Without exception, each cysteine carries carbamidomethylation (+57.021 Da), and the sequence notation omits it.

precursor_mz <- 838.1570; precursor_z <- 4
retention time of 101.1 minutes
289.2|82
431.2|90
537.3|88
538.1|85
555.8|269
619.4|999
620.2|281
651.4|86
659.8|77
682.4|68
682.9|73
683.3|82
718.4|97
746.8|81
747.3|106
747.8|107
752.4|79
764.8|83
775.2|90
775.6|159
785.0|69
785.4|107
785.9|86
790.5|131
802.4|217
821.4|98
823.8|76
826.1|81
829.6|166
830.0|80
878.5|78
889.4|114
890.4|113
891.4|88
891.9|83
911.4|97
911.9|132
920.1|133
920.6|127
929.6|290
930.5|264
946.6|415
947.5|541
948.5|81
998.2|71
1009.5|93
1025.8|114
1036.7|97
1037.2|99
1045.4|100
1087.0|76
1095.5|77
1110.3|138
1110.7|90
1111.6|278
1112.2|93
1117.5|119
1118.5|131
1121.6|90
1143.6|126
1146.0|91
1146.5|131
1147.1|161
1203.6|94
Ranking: {"TPGHPEFGWTPGVESTTGPLGQGIGNGVGMAAAAK": "very strong, 99%"}
Mods: none; Chemical formula: C147H225N41O47S; Calculated mass: 3348.6197 Da; Mass error: -6.2 ppm; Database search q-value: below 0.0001; Taxon: Prymnesium parvum; Precursor neutral mass: 3348.599 Da; Residues whose order the peaks leave open: T1-W9, P11-V13, E14-S15, P19-L20, G21-Q22, V28-M30, A33-K35
Annotated peaks: y3 +AAK = 289.2, y5 +AA = 431.2, y8 +VGM = 718.4, y9 +G = 775.6, y10 +N = 889.4, y11 +G = 946.6, y15²⁺ = 651.4, y18²⁺ +GPL = 785.0, b9 = 1009.5, b10 +T = 1110.7, b10²⁺ = 555.8, b13²⁺ +PGV = 682.4, b15²⁺ +ES = 790.5, b17²⁺ +TT = 891.9, b18²⁺ +G = 920.1, b22²⁺ = 1117.5, b23²⁺ +G = 1146.0, y7 or b6 = 619.4, y21²⁺ or y11-NH3 = 929.6

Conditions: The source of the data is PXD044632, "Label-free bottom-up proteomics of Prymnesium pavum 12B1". The sample derives from Prymnesium parvum. Digestion protease: trypsin. Instrument and fragmentation method: Orbitrap Fusion, CID. The fragment scans are low resolution (about ±0.5 m/z).